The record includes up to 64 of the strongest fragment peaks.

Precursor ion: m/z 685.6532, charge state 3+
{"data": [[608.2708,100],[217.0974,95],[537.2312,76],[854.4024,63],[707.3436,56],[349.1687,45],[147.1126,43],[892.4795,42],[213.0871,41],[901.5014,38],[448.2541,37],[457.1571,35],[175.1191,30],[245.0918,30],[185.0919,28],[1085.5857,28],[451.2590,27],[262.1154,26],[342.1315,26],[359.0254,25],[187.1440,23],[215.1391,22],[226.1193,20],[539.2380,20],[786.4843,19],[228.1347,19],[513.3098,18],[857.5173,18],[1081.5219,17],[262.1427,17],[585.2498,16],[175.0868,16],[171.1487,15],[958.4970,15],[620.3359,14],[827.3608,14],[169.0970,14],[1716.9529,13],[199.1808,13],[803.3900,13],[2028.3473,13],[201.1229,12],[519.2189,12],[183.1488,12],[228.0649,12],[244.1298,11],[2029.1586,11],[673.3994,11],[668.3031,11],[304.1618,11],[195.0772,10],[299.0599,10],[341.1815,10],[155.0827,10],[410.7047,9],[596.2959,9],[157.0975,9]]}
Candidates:
  FNPDEDKQNLFVAGMSDK (confidence 99%)
Monoisotopic mass: 2053.9415 Da
Share of listed intensity explained: 42%
Cleavages seen: 9 of 17
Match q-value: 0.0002
From protein: Pre-mRNA-processing factor 17 (CDC40, O60508)
Location: 381-398
Organism: Homo sapiens
Observed mass: 2053.938 Da
Peak assignments: y1 = 147.1126, y3^2 = 175.0868, internal VAG = 228.1347, y2-18 = 244.1298, b2-17 = 245.0918, b2 = 262.1154, y2 = 262.1427, y3 = 349.1687, internal PDED = 457.1571, y5-18 = 519.2189, y5 = 537.2312, internal PDEDK = 585.2498, y11-18^2 = 596.2959, y6 = 608.2708, y7 = 707.3436, y8 = 854.4024, y10 = 1081.5219

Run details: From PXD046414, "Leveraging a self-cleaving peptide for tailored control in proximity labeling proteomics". The sample was prepared from Homo sapiens. Conditions of this sample: material: cells; extract: streptavidin pull-down of biotinylated proteins. The enzyme used for digestion was trypsin. Data acquired on Q Exactive HF. Fragment peaks have been charge-reduced to 1+ wherever their charge could be determined.